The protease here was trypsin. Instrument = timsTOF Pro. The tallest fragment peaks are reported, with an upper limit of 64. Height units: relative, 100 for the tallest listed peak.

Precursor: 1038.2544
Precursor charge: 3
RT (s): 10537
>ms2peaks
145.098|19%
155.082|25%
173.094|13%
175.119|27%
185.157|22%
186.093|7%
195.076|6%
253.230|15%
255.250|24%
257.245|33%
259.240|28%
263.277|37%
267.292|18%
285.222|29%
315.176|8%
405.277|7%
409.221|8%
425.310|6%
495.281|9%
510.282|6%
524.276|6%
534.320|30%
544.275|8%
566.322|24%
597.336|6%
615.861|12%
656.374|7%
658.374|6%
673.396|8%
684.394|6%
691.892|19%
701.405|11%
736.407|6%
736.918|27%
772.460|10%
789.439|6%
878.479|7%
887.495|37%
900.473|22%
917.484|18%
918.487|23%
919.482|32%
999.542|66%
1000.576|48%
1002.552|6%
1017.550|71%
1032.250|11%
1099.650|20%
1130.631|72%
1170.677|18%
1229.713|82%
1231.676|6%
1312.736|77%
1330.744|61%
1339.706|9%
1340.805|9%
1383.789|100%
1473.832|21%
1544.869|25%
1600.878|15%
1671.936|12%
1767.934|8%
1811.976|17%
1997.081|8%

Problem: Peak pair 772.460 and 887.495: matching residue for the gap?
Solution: With a residue mass of 115.027, aspartate (D) matches the gap of 115.035.

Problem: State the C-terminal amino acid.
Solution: It is arginine (R).

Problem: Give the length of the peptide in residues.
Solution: 29 amino acid residues.

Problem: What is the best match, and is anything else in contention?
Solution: {"[TMTpro]-TQPGETVLVTAAAGATGLAVIDVATNVLR": "very high, 99%"}

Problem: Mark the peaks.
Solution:
155.082 → int. PG
175.119 → y1+
534.320 → b2+
656.374 → y6-NH3+
673.396 → y6+
772.460 → y7+
887.495 → y8+
900.473 → b6-H2O+
918.487 → b6+
999.542 → b7-H2O+
1000.576 → y9+
1017.550 → b7+
1032.250 → p-H2O+++
1099.650 → y10+
1130.631 → b8+
1170.677 → y11+
1229.713 → b9+
1312.736 → b10-H2O+
1330.744 → b10+
1340.805 → y13+
1383.789 → b11-H2O+
1600.878 → b14+
1671.936 → b15+
1811.976 → b17-H2O+
1997.081 → b19-NH3+

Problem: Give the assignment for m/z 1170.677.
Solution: The ion y11+ accounts for m/z 1170.677: the last 11 residues (AVIDVATNVLR), charge 1+.

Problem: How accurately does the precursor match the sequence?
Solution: Theoretical m/z = 1038.2561, thus error = -1.6 ppm.

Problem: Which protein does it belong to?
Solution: Crystallin zeta like 2 (LOC100752419, A0A8C2QFB0), residues 162 to 190; it is shared, with other genes numbering 2.

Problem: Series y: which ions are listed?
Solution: y1, y6, y7, y8, y9, y10, y11 and y13.